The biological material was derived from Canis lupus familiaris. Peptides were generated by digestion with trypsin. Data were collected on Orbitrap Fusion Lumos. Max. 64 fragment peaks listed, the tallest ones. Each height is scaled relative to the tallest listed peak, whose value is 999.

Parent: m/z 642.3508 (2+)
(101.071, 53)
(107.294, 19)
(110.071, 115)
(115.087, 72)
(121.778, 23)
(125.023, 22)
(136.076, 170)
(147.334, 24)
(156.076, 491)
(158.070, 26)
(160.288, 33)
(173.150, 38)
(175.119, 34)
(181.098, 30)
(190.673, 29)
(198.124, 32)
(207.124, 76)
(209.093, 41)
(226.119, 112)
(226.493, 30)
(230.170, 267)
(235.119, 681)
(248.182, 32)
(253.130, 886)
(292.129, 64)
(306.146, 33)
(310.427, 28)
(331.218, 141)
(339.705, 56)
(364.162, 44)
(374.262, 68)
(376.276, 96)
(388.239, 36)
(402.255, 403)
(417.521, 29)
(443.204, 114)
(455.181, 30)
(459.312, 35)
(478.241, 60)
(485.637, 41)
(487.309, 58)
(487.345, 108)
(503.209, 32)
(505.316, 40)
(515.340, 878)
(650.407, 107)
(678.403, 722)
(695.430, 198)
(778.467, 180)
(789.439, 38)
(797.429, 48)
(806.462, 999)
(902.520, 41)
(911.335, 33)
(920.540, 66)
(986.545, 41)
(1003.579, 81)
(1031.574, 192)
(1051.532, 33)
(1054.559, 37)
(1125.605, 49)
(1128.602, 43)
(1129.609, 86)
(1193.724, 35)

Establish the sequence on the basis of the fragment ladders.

Precursor m/z 642.3508, charge 2+, neutral mass 1282.687 Da.

y-ion series, C-terminus onward, starting at 19.018 (water plus a proton):
y1 156.076: +137.058 = H
y2 253.130: +97.054 = P
y4 478.241: +225.111 = possibly P + Q (order not shown)
From the last y ion to the whole peptide (MH+): 805.45 = a stretch of undetermined residues

b ladder as read from the N-terminus, with a proton (1.007) as the base:
b1 331.218: +330.211 = T with the terminal +229.16
b2 402.255: +71.037 = A
b3 515.340: +113.085 = L/I
b4 678.403: +163.063 = Y
b5 806.462: +128.059 = Q
b7 1031.574: +225.112 = possibly P + Q (order not shown)
(MH+ - H2O) less the final b ion: 234.11 = possibly A + Y, or F + S, or H + P (order not shown)

That gives (tmt)-TALYQ[225.112]PH; these steps do not settle the rest. Mass does not tell L from I, so L stands for either.

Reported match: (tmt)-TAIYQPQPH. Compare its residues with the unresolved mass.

225.112 = PQ (calculated 225.111)
Whole peptide: calculated 1282.687 Da, measured 1282.687.

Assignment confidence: 99%
Annotation:
ion	m/z
imm. Q	101.071
imm. H	110.071
imm. Y	136.076
y1	156.076
int(QP-CO)	198.124
int(QP)	226.119
intact tag	230.170
y2-H2O	235.119
y2	253.130
int(YQ)	292.129
b1	331.218
y3-NH3	364.162
a2	374.262
b2	402.255
y4	478.241
a3	487.345
b3	515.340
a4	650.407
b4	678.403
a5	778.467
b5-NH3	789.439
b5	806.462
a7	1003.579
b7	1031.574